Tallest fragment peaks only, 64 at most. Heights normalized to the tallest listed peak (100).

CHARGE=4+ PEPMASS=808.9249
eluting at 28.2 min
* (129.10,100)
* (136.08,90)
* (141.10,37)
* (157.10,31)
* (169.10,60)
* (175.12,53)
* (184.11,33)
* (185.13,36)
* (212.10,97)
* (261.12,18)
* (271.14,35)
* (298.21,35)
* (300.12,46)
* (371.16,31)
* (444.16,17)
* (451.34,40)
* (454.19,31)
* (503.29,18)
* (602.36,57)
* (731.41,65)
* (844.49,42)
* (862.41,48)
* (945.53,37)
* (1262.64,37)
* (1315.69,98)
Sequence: (cam)-VNSAYQDKVSLPNYPAIPSDATLEVQSLR
Probability: 35%
Lower-ranked matches: other, probability 65%
Measured neutral mass: 3231.670 Da
Annotation: 175.12 y1 | 503.29 y4 | 602.36 y5 | 731.41 y6 | 844.49 y7 | 945.53 y8 | 1315.69 y12 | 157.10 b1 | 271.14 b2 | 1262.64 b11 | 129.10 a1 | 141.10 PA-CO internal | 169.10 PA internal | 184.11 PN-CO internal | 185.13 AI internal | 212.10 PN internal | 261.12 YP internal | 300.12 PSD internal | 371.16 PSDA internal | 136.08 immonium Y

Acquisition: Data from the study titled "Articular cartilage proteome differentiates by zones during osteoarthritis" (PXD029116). Derived from Homo sapiens. Sample conditions: material: articular cartilage; extract: deep zone. The protease used was trypsin. For these measurements the instrument was Q Exactive.